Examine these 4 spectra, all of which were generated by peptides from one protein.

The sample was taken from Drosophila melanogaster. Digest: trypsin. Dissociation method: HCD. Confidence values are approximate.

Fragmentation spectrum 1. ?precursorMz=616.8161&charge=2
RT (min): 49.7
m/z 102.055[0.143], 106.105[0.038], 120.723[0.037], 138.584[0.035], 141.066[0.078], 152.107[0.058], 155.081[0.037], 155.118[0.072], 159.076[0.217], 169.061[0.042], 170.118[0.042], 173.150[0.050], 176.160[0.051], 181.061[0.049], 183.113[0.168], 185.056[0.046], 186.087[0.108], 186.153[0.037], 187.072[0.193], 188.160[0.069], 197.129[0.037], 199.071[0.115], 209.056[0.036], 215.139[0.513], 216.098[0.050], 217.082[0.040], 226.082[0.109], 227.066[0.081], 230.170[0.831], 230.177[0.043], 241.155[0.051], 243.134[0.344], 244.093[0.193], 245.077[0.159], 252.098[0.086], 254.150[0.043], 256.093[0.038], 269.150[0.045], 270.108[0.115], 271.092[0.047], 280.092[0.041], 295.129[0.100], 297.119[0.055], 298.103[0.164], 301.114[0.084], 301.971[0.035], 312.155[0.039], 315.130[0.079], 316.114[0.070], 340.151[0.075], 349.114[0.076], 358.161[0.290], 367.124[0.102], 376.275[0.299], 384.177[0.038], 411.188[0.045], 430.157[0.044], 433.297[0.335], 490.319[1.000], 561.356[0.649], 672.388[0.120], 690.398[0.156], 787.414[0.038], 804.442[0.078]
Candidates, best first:
1) LEDANEAGGK[+229.1629], probability 90%
Peak labels: 490.32 = y3+, 230.17 = whole tag, 561.36 = y4+, 215.14 = a2+, 243.13 = b2+, 433.30 = y2+, 376.28 = y1+, 358.16 = b3+, 159.08 = DA-CO internal, 244.09 = NE internal, 187.07 = DA internal, 298.10 = EDA-H2O internal, 245.08 = ED internal, 690.40 = y5+, 102.06 = imm E, 672.39 = y5-H2O+, 226.08 = NE-H2O internal, 186.09 = AN internal, 301.11 = DAN internal, 227.07 = ED-H2O internal, 315.13 = ANE internal, 804.44 = y6+, 340.15 = b3-H2O+, 316.11 = EDA internal, 297.12 = ANE-H2O internal, 216.10 = NE-CO internal, 411.19 = b4-H2O+, 430.16 = EDAN internal, 217.08 = ED-CO internal, 787.41 = y6-NH3+

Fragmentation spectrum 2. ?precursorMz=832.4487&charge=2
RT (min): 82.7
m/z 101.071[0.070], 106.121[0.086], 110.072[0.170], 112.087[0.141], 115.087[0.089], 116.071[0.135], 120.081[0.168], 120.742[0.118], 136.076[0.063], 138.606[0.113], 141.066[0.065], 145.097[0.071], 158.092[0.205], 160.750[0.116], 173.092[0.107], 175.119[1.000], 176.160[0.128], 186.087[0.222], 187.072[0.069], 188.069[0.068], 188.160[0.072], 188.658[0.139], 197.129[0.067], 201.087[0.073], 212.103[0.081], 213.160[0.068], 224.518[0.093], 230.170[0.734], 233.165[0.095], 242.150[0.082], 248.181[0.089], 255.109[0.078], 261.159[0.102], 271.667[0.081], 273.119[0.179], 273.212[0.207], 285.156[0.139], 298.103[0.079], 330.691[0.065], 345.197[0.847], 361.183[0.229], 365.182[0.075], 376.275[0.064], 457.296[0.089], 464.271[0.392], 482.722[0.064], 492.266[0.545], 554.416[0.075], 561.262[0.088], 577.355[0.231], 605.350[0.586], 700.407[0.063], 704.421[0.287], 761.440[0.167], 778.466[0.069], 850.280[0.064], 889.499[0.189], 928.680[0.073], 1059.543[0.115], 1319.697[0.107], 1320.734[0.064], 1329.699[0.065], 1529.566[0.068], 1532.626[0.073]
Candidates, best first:
1) [+229.1629]-DFLVGQLTAQ[+0.9840]ADR, probability 98%
Peak labels: 175.12 = y1+, 345.20 = b1+, 230.17 = whole tag, 605.35 = b3+, 492.27 = b2+, 464.27 = a2+, 704.42 = b4+, 577.36 = a3+, 361.18 = y3+, 186.09 = GQ internal, 158.09 = y1-NH3+, 889.50 = b6+, 273.12 = y2-NH3+, 120.08 = imm F, 761.44 = b5+, 112.09 = imm R-NH3, 285.16 = VGQ internal, 1059.54 = y10+, 173.09 = TA internal, 1319.70 = y12+, 261.16 = FL internal, 233.17 = FL-CO internal, 561.26 = y5+, 242.15 = QL internal, 201.09 = AQ[+0.9840] internal, 145.10 = TA-CO internal, 101.07 = imm Q, 187.07 = AD internal, 213.16 = LV internal

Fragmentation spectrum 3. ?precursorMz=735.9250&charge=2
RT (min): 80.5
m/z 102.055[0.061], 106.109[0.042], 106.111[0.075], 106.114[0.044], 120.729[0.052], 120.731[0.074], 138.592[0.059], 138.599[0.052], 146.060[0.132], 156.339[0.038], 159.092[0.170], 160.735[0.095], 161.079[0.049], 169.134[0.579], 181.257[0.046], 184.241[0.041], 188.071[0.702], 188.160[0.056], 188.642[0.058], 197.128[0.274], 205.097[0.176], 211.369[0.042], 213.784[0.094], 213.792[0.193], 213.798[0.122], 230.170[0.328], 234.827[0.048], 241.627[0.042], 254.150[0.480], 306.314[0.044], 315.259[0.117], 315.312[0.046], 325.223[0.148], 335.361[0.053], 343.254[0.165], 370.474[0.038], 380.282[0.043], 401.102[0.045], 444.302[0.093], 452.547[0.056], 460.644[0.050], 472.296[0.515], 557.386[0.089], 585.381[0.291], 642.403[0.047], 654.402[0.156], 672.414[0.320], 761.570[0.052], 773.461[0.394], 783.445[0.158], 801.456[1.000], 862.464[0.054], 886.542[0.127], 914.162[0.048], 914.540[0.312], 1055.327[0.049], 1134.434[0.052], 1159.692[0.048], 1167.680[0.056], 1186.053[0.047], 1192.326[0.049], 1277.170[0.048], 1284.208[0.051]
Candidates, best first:
1) [+229.1629]-LEISELPVGVW, probability 99%
Peak labels: 801.46 = b5+, 472.30 = b2+, 254.15 = PVG internal, 773.46 = a5+, 230.17 = whole tag, 672.41 = b4+, 914.54 = b6+, 585.38 = b3+, 205.10 = y1+, 159.09 = imm W, 343.25 = b1+, 783.45 = b5-H2O+, 654.40 = b4-H2O+, 886.54 = a6+, 315.26 = a1+, 444.30 = a2+, 557.39 = a3+, 102.06 = imm E, 1167.68 = b9+

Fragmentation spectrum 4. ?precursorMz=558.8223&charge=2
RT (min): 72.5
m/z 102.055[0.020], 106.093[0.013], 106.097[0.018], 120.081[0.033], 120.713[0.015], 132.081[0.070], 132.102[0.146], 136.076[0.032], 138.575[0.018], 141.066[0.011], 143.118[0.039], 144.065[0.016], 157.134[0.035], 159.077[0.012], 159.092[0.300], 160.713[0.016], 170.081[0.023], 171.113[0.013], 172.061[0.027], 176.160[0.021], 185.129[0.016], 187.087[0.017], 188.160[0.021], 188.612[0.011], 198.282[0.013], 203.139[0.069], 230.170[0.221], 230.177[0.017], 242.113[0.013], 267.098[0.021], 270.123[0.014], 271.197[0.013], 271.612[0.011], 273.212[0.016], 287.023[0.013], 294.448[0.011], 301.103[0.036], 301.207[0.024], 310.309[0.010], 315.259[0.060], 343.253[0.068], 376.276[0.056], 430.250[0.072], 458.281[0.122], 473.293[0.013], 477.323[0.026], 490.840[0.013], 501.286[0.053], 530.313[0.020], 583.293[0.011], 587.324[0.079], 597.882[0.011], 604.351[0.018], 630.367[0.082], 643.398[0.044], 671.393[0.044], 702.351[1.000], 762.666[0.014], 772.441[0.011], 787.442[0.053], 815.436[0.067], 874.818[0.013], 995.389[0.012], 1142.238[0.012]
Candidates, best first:
1) [+229.1629]-LDEDIVAL, probability 99%
Peak labels: 702.35 = b4+, 230.17 = whole tag, 132.10 = y1+, 458.28 = b2+, 587.32 = b3+, 203.14 = y2+, 343.25 = b1+, 815.44 = b5+, 315.26 = a1+, 787.44 = a5+, 143.12 = VA-CO internal, 530.31 = y5+, 102.06 = imm E, 185.13 = y2-H2O+, 171.11 = VA internal

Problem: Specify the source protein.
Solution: DNA topoisomerase 2 (Top2, P15348).

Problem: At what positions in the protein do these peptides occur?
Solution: LDEDIVAL (212-219), LEDANEAGGK (421-430), LEISELPVGVW (901-911), DFLVGQLTAQADR (1017-1029).

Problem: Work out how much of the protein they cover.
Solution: 42 of 1447 residues; coverage 3%.